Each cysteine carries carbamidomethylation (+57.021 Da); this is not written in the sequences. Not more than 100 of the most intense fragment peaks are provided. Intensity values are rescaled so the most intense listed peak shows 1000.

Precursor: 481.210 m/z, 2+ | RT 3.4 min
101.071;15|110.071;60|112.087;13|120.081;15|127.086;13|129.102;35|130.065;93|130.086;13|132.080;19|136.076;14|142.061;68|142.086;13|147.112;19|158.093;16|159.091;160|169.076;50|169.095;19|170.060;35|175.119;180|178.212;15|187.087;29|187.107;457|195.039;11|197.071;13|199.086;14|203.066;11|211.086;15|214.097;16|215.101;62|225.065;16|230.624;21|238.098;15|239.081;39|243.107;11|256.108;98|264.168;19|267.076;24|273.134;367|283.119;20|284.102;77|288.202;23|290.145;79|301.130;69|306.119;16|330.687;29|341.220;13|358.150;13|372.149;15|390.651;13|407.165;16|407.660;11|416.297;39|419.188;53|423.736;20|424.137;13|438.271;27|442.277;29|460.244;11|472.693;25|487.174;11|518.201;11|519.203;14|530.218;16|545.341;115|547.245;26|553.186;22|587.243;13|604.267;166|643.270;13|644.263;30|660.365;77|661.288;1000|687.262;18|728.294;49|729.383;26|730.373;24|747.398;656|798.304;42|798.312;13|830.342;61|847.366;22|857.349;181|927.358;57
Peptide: NWGGQEDR (99%)
PTMs: none; Elemental formula: C39H56N14O15; Calculated monoisotopic mass: 960.4050 Da; Stretches of unproven order: none
Assignments:
m/z 661.288: y6
m/z 273.134: a2
m/z 175.119: y1
m/z 604.267: y5
m/z 159.091: imm(W)
m/z 290.145: y2
m/z 284.102: b2-17
m/z 301.130: b2
m/z 830.342: y7-17
m/z 419.188: y3
m/z 644.263: y6-17
m/z 547.245: y4
m/z 472.693: p-17^2+
m/z 847.366: y7
m/z 283.119: b2-18
m/z 530.218: y4-17
m/z 158.093: y1-17
m/z 101.071: imm(Q)
m/z 372.149: int(GGQE)
m/z 587.243: y5-17
m/z 112.087: imm(R-17)
m/z 358.150: b3
m/z 243.107: int(GGQ)

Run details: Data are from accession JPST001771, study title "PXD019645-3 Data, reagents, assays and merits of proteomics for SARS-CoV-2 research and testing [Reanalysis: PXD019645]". Sample conditions: material: cells. Protease used: trypsin. Instrument = Orbitrap Fusion Lumos.